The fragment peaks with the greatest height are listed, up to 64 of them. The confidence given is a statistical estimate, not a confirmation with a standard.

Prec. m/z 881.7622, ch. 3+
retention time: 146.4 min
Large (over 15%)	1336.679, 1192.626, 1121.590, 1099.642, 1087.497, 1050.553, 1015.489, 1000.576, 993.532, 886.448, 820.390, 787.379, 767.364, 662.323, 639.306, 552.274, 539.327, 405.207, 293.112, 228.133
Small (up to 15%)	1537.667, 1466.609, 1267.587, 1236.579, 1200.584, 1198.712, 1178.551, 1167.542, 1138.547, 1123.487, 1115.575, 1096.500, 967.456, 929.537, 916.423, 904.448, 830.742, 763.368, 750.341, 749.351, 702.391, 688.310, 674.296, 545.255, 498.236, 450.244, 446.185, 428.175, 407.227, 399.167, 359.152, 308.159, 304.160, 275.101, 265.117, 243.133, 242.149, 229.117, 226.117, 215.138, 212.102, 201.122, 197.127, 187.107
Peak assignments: {"y2": 304.16, "y3": 405.21, "y4": 552.27, "y5": 639.31, "y6": 767.36, "y8": 993.53, "y9": 1050.55, "y10": 1121.59, "y11": 1192.63, "y13": 1336.68, "y22++": 1200.58, "b2": 187.11, "b4": 359.15, "b5": 446.19, "b6": 545.26, "b7": 674.30, "b8": 787.38, "b9": 886.45, "b10": 1015.49, "b11": 1178.55, "y6-H2O": 749.35, "y6-NH3": 750.34, "b3-H2O": 226.12, "b5-H2O": 428.18, "internal VE-CO": 201.12, "internal EL-CO": 215.14, "internal VE": 229.12, "internal IQ": 242.15, "internal EL": 243.13, "internal EY-CO": 265.12, "internal EY-H2O": 275.10, "internal EY": 293.11}
Hits:
1. VSGDSVELVEYEGSAAGLIQSFTER, near certain
Mods: none
Molecular formula: C114H179N29O43
Theoretical neutral mass: 2642.2712 Da
Intensity explained: 64%
Cleavages seen: 20 of 24
Protein match: Dipeptidyl peptidase 3 (DPP3, A0A671VIP8)
Location: 680-704
Species: Sparus aurata
Measured neutral mass: 2642.265 Da
Residues the ladder does not order: V1-S2, G13-S14, E24-R25

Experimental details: Species of origin: Sparus aurata. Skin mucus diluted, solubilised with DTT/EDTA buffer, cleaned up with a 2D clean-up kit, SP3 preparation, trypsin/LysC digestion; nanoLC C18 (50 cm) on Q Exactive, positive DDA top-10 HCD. The sample: material: skin mucus; treatment: hypoxia. The digesting enzyme was trypsin. Tandem mass spectra were obtained on Q Exactive.